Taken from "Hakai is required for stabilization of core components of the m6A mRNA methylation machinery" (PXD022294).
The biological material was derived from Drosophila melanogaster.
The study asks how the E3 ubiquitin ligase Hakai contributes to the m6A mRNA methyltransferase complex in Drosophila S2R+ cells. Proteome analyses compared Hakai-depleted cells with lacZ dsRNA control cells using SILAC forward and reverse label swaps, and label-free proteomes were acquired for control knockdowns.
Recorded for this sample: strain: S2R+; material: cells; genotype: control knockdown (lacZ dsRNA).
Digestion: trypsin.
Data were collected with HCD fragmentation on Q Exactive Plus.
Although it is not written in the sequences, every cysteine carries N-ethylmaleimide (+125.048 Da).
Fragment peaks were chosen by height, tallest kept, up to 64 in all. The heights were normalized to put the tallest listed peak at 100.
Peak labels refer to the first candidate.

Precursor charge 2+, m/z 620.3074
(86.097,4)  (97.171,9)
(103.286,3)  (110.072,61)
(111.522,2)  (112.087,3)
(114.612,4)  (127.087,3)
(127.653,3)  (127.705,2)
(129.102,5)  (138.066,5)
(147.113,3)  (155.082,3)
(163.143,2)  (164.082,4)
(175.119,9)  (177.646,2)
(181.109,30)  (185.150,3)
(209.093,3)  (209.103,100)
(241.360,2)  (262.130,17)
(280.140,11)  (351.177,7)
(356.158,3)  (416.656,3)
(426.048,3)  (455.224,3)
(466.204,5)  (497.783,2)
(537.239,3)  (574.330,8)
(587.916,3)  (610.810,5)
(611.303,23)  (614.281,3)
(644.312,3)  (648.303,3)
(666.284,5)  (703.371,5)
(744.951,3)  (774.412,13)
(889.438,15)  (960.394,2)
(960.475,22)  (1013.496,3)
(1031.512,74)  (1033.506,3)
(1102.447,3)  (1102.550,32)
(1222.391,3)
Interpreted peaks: 175.119 y1 +R | 574.330 y5 | 703.371 y6 +E | 774.412 y7 +A | 889.438 y8 +D | 960.475 y9 +A | 1031.512 y10 +A | 1102.550 y11 +A | 209.103 b2 +HA | 280.140 b3 +A | 351.177 b4 +A | 466.204 b5 +D | 537.239 b6 +A | 666.284 b7 +E | 1013.496 y10-18 | 262.130 b3-18 | 181.109 a2 | 611.303 precursor-18^2 | 86.097 immonium L/I | 110.072 immonium H | 112.087 immonium R-17
Leading candidate: HAAADAEAQSLR
Confidence: 99%
Formula: C50H82N18O19
Theoretical neutral mass: 1238.6004 Da
Explained intensity: 81%
Protein: Nucleoprotein TPR (Mgtor, A1Z8P9)
Position in protein: 772-783
Taxon: Drosophila melanogaster
Residues whose order the peaks leave open: A8-L11